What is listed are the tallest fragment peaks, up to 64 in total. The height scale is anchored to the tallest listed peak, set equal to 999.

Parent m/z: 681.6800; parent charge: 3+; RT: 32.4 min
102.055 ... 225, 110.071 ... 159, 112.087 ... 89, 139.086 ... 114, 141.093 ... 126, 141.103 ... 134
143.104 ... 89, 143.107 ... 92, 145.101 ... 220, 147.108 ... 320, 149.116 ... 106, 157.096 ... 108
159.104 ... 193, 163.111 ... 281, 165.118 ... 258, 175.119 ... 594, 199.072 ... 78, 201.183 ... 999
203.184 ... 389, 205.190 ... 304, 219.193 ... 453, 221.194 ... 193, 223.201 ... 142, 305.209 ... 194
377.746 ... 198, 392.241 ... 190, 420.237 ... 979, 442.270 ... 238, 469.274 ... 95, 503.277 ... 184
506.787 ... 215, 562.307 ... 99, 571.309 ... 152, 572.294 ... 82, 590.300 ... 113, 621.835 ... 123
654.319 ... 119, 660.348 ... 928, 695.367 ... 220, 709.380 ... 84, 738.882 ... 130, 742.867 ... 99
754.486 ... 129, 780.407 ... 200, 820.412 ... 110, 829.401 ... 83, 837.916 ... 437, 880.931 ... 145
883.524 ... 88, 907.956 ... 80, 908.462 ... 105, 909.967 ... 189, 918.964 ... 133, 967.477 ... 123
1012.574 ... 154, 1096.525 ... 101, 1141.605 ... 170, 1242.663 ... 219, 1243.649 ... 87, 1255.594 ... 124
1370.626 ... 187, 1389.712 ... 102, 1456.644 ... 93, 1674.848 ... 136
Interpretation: [+304.2054]-DM[+15.9949]SFTEEEFK[+304.2054]R [firm]
PTMs: an iTRAQ 8-plex tag on the N-terminus, oxidation on M2 and an iTRAQ 8-plex tag on K10
Molecular formula: C75[13C]14H139N21[15N]2O29S
Error: -2.9 ppm
Intensity explained: 43%
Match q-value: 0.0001
Precursor neutral mass: 2042.018 Da
Identified fragments: 102.055 = imm. E, 112.087 = imm. R-NH3, 175.119 = y1, 305.209 = tag ion, 377.746 = y3 2+, 392.241 = a1, 420.237 = b1, 442.270 = y4 2+, 503.277 = b2-CH4SO, 506.787 = y5 2+, 562.307 = y6-H2O 2+, 571.309 = y6 2+, 621.835 = y7 2+, 654.319 = b3, 660.348 = precursor-CH4SO 3+, 695.367 = y8 2+, 738.882 = y9 2+, 754.486 = y3, 883.524 = y4, 1012.574 = y5, 1141.605 = y6, 1242.663 = y7, 1389.712 = y8

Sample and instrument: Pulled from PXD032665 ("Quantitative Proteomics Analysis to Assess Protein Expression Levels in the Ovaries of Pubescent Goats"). The origin of the sample is Capra hircus. Sample details: strain: Anhui white goat; material: ovary; itraq mix: prepubertal and pubertal ovaries. Peptides were produced with trypsin as the protease. The data come from Q Exactive HF.